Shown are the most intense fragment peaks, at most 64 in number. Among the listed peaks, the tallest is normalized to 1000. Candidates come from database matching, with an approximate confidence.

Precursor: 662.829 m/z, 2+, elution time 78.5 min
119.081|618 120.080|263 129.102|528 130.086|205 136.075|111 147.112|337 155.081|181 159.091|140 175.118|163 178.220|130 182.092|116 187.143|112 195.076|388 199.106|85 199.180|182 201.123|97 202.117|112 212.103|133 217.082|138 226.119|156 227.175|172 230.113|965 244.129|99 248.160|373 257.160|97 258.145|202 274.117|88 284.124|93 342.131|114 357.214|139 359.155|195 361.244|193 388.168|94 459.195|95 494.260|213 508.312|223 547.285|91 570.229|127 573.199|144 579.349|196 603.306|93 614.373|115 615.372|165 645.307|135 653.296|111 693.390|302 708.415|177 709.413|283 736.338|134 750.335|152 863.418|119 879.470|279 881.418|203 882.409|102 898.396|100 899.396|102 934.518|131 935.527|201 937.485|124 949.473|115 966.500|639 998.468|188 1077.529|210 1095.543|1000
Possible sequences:
- TQESWNAFLTK - 0.99
PTMs: none | Elemental formula: C60H89N15O19 | Cleavages seen: 9 of 10 | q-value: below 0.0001 | From protein: Trafficking protein particle complex subunit 10 (TRAPPC10, P48553) | Protein positions: 175-185 | Protein's organism: Homo sapiens | Measured neutral mass: 1323.643 Da | Order not shown by the fragments: T1-Q2
Ion assignments: 147.112 -> y1, 248.160 -> y2, 361.244 -> y3, 508.312 -> y4, 579.349 -> y5, 693.390 -> y6, 879.470 -> y7, 966.500 -> y8, 1095.543 -> y9, 230.113 -> b2, 359.155 -> b3, 129.102 -> y1-18, 130.086 -> y1-17, 949.473 -> y8-17, 1077.529 -> y9-18, 212.103 -> b2-18, 342.131 -> b3-17, 202.117 -> a2, 217.082 -> ES internal, 274.117 -> SW internal, 459.195 -> SWNA internal, 120.080 -> immonium F, 159.091 -> immonium W

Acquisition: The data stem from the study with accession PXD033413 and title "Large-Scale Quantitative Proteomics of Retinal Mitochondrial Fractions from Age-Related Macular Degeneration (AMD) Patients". The origin of the sample is Homo sapiens. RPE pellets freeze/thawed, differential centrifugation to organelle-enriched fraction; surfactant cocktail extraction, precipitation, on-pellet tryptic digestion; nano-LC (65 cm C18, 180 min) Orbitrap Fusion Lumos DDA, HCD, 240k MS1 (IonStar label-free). Experimental condition: material: retinal pigment epithelium, organelle-enriched fraction; clinical group: early AMD (Minnesota Grading System stage 2). Proteolytic enzyme: trypsin. Run on Orbitrap Fusion Lumos.